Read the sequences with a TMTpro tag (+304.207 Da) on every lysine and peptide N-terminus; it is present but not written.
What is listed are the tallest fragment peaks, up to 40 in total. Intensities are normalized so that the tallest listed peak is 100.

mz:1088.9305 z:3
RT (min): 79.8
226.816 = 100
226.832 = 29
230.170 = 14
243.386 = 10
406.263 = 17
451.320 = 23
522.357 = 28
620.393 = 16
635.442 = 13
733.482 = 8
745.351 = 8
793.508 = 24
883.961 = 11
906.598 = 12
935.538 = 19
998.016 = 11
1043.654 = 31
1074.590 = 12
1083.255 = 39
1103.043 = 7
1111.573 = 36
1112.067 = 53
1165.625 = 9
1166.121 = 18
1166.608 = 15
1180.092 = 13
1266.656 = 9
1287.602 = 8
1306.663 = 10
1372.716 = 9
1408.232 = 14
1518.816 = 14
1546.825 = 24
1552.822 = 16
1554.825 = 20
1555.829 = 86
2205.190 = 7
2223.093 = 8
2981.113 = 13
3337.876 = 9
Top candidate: TLTISDNGVGMTRDEVIDHLGTIAK
Match probability: 90%
Chemical formula: C128[13C]14H240N34[15N]4O46S
Explained intensity: 47%
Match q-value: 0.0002
Annotation: 1112.07 is b18^2 13C, 1083.26 is precursor-17^3, 1111.57 is b18^2, 1043.65 is y7, 522.36 is y2, 793.51 is y5, 451.32 is y1, 935.54 is b6, 1166.12 is y19^2 13C, 406.26 is b1, 620.39 is b3, 1180.09 is b19^2, 635.44 is y3, 906.60 is y6, 1306.66 is b22-18^2, 1266.66 is y21^2, 1165.63 is y19^2, 733.48 is b4, 1103.04 is b18-17^2

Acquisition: Protease used: trypsin. Note that the instrument was Orbitrap Fusion Lumos.